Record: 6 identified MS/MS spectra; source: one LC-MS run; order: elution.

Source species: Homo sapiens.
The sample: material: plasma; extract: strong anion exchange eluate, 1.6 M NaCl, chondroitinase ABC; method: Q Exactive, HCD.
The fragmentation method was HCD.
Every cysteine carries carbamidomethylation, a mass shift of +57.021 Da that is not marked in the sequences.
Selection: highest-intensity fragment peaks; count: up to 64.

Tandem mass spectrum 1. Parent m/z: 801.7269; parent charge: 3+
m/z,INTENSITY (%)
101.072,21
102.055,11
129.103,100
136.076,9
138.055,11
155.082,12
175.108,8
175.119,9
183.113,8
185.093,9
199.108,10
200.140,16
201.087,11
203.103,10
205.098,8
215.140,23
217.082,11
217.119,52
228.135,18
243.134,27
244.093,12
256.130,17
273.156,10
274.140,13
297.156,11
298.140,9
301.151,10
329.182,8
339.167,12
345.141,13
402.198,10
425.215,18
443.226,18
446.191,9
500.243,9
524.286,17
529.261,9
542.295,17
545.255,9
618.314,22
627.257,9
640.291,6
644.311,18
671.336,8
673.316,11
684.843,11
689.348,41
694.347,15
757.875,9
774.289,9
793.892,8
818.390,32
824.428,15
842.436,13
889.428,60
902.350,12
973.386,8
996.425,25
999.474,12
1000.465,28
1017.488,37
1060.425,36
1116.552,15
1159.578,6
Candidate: EGKQVGSGVTTDQVQAEAKESGPT
Probability correct: 0.99
Elemental formula: C98H163N29O41 | Calculated monoisotopic mass: 2402.1561 Da | Mass error: +1.1 ppm | Cleavages seen: 11 of 23 | Neutral mass: 2402.159 Da
Explained peaks:
- y9, 889.43
- y2, 217.12
- y7, 689.35
- y10, 1017.49
- y8, 818.39
- y10-NH3, 1000.47
- y6, 618.31
- immonium Q, 101.07
- internal QV, 228.14
- b13(2+), 644.31
- b4-H2O, 425.22
- b4, 443.23
- b5, 542.30
- y3-H2O, 256.13
- b5-H2O, 524.29
- internal AK, 200.14
- b9-H2O, 824.43
- y11, 1116.55
- internal TDQ, 345.14
- y3, 274.14
- b9, 842.44
- y10-H2O, 999.47
- internal DQ, 244.09
- internal GP, 155.08
- a1, 102.06
- internal TD, 217.08
- b3-H2O, 297.16
- b14-H2O(2+), 684.84
- internal AE, 201.09
- internal KESG, 402.20
- internal VGSG, 301.15
- y2-H2O, 199.11
- internal TT, 203.10
- y10-H2O(2+), 500.24
- internal TT-H2O, 185.09
- internal TTDQ, 446.19
- b3-NH3, 298.14
- b15(2+), 757.88
- y7-H2O, 671.34
- internal EAK, 329.18
- internal TT-CO, 175.11

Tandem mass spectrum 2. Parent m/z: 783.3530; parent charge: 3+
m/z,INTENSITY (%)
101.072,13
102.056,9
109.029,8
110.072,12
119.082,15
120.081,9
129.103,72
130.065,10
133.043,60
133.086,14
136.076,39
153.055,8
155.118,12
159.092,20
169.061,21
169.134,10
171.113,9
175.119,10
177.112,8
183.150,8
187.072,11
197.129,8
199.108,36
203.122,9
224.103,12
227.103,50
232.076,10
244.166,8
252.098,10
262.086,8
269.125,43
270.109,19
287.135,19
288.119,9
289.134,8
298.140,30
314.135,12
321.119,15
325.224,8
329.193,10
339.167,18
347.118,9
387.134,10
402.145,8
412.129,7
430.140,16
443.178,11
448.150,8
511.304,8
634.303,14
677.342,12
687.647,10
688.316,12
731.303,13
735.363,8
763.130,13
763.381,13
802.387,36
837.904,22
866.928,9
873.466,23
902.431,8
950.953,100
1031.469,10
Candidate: EGTCPEAPTDECKPVKWCAL
Probability correct: 0.90
Elemental formula: C99H154N26O34S3 | Calculated monoisotopic mass: 2347.0283 Da | Mass error: +3.8 ppm | Cleavages seen: 8 of 19 | Neutral mass: 2347.037 Da
Explained peaks:
- y16(2+), 950.95
- immonium C(cam), 133.04
- y13(2+), 802.39
- internal PEA, 298.14
- y7, 873.47
- y14(2+), 837.90
- b2-H2O, 169.06
- immonium W, 159.09
- b3-H2O, 270.11
- b4-H2O, 430.14
- internal PTDECK, 731.30
- internal PTD, 314.14
- y5, 677.34
- internal PTDE, 443.18
- b2, 187.07
- internal CPE, 387.13
- y17(3+), 687.65
- a1, 102.06
- b3, 288.12
- internal KPV, 325.22
- y15(2+), 902.43
- b4, 448.15
- internal PVKW, 511.30

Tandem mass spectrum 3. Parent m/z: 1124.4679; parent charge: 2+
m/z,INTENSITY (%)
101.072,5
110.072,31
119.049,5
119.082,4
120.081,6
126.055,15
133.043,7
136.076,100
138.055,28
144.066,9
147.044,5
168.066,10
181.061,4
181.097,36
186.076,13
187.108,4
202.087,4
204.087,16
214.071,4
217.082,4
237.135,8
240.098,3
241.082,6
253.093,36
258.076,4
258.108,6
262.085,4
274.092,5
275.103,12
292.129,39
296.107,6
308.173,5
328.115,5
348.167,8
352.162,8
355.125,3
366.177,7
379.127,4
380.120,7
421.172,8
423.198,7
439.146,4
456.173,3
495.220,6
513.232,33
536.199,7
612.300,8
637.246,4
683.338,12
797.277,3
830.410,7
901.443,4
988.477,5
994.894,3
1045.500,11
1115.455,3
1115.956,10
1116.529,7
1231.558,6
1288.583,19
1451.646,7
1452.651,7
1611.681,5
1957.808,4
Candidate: YQEDTCYGDAGSAFAVHDLE
Probability correct: 0.99
Elemental formula: C96H134N24O37S | Calculated monoisotopic mass: 2246.9062 Da | Mass error: +6.7 ppm | Cleavages seen: 15 of 19 | Neutral mass: 2246.921 Da
Explained peaks:
- immonium Y, 136.08
- b2, 292.13
- internal HD, 253.09
- y4, 513.23
- immonium H, 110.07
- y13, 1288.58
- y6, 683.34
- b2-NH3, 275.10
- y10, 1045.50
- precursor-NH3(2+), 1115.96
- b3, 421.17
- internal VH, 237.14
- internal VHD, 352.16
- y5, 612.30
- y7, 830.41
- internal HDL, 366.18
- b4, 536.20
- y14 M+1, 1452.65
- y14, 1451.65
- internal AVHD, 423.20
- y11, 1116.53
- immonium C(cam), 133.04
- immonium F, 120.08
- internal QE, 258.11
- y4-H2O, 495.22
- y12, 1231.56
- y15, 1611.68
- immonium Q, 101.07
- internal AVH, 308.17
- y9, 988.48
- y8, 901.44
- b5, 637.25
- internal TC, 262.09
- internal DT, 217.08
- b6, 797.28
- precursor-H2O(2+), 1115.46
- internal QE-H2O, 240.10

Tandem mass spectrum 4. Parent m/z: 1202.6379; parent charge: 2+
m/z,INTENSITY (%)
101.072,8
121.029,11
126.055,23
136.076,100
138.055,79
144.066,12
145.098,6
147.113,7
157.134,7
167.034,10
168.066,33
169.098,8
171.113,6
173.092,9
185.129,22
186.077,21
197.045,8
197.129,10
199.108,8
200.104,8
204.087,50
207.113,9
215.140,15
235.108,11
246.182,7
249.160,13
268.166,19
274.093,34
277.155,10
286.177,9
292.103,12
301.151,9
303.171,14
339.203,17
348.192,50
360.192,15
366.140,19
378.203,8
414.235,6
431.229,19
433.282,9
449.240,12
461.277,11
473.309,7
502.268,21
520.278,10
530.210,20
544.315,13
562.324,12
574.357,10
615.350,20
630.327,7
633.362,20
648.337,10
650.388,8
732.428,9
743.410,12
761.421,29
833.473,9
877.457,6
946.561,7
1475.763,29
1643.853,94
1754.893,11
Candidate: LAYLTAQPAPTSEDLTSATNIVK
Probability correct: 0.99
Elemental formula: C106H174N26O37 | Calculated monoisotopic mass: 2403.2533 Da | Mass error: +3.3 ppm | Cleavages seen: 14 of 22 | Neutral mass: 2403.261 Da
Explained peaks:
- immonium Y, 136.08
- y16, 1643.85
- b3, 348.19
- b7, 761.42
- y14, 1475.76
- b2, 185.13
- internal PTSED, 530.21
- b6-H2O, 615.35
- b6, 633.36
- internal LTA-H2O, 268.17
- internal LT, 215.14
- internal YLT-H2O, 360.19
- internal YL-CO, 249.16
- b5-H2O, 544.32
- b7-H2O, 743.41
- b5, 562.32
- internal AYLT, 449.24
- internal AY, 235.11
- b4, 461.28
- y17-NH3, 1754.89
- internal LT-H2O, 197.13
- y5, 574.36
- internal YL, 277.16
- internal AY-CO, 207.11
- internal LTA, 286.18
- y8, 833.47
- internal TAQ, 301.15
- a4, 433.28
- y7, 732.43
- internal TA, 173.09
- internal PT, 199.11
- internal PA, 169.10
- internal YLT, 378.20
- immonium Q, 101.07
- internal AQ, 200.10
- y2, 246.18
- y12-H2O(2+), 630.33
- a2, 157.13
- y9, 946.56
- y4, 473.31
- y1, 147.11
- internal TA-CO, 145.10
- internal PT-CO, 171.11
- y17-H2O(2+), 877.46
- internal LTAQ, 414.24

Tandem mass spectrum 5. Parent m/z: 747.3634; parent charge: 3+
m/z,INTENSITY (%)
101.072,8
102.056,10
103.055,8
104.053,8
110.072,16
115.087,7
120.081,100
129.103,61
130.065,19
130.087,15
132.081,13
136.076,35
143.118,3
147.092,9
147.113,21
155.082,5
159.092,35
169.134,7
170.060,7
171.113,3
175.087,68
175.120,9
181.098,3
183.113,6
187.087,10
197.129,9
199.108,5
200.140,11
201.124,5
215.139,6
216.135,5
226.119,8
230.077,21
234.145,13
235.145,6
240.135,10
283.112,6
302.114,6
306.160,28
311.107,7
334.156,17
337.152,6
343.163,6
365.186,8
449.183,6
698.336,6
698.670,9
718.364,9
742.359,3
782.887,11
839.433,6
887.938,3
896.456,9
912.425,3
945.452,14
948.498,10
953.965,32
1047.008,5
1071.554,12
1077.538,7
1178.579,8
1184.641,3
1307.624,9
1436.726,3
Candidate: FWDNLEKETEGLRQEMSK
Probability correct: 0.99
Elemental formula: C97H150N26O33S | Calculated monoisotopic mass: 2239.0579 Da | Mass error: +4.7 ppm | Cleavages seen: 13 of 17 | Neutral mass: 2239.068 Da
Explained peaks:
- immonium F, 120.08
- y1-H2O, 129.10
- immonium W, 159.09
- y16(2+), 953.97
- a2, 306.16
- internal DN, 230.08
- y1, 147.11
- b2, 334.16
- y1-NH3, 130.09
- y16-NH3(2+), 945.45
- y2, 234.15
- y13(2+), 782.89
- immonium E, 102.06
- y8, 948.50
- y11, 1307.62
- y15(2+), 896.46
- y17(3+) M+1, 698.67
- y12(2+), 718.36
- immonium Q, 101.07
- immonium M, 104.05
- y3, 365.19
- y10, 1178.58
- y9, 1077.54
- internal DNL, 343.16
- internal WD, 302.11
- y17(3+), 698.34
- y14(2+), 839.43
- b3, 449.18
- y17(2+), 1047.01
- y2-H2O, 216.14
- internal GL-CO, 143.12
- internal GL, 171.11
- y15-NH3(2+), 887.94

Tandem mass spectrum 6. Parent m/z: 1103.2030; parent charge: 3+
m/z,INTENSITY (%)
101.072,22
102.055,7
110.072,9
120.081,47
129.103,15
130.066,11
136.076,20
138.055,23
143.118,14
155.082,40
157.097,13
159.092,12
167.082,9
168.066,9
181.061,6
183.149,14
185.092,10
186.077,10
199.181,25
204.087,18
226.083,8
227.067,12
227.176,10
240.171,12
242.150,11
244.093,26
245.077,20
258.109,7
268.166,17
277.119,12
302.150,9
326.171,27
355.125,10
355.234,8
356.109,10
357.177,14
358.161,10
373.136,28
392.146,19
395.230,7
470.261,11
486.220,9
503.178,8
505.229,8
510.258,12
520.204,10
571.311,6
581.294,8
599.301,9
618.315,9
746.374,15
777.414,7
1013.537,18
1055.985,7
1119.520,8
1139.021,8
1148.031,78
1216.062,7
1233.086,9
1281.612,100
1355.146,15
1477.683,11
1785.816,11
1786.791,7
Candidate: LLQDEFPGIPSPLDAAVECHRGECQAEGVL
Probability correct: 0.90
Elemental formula: C142H223N39O48S2 | Calculated monoisotopic mass: 3306.5649 Da | Mass error: +6.7 ppm | Cleavages seen: 9 of 29 | Neutral mass: 3306.587 Da
Explained peaks:
- y24(2+), 1281.61
- y21(2+), 1148.03
- immonium F, 120.08
- internal QDE, 373.14
- internal PLD, 326.17
- a2, 199.18
- immonium Q, 101.07
- internal DEF, 392.15
- b9, 1013.54
- internal PGI, 268.17
- y25(2+), 1355.15
- b6, 746.37
- internal LQD, 357.18
- internal PSPLD, 510.26
- b4, 470.26
- internal AAV, 242.15
- y16, 1785.82
- internal QDE-H2O, 355.13
- b2, 227.18
- internal QDEF, 520.20
- internal FPG, 302.15
- b5, 599.30
- internal LQDE, 486.22
- y23(2+), 1233.09
- immonium H, 110.07
- b3, 355.23
- y21-H2O(2+), 1139.02
- b5-H2O, 581.29
- internal IPSP, 395.23
- immonium E, 102.06
- y19(2+), 1055.99
- internal DAA, 258.11
- a5, 571.31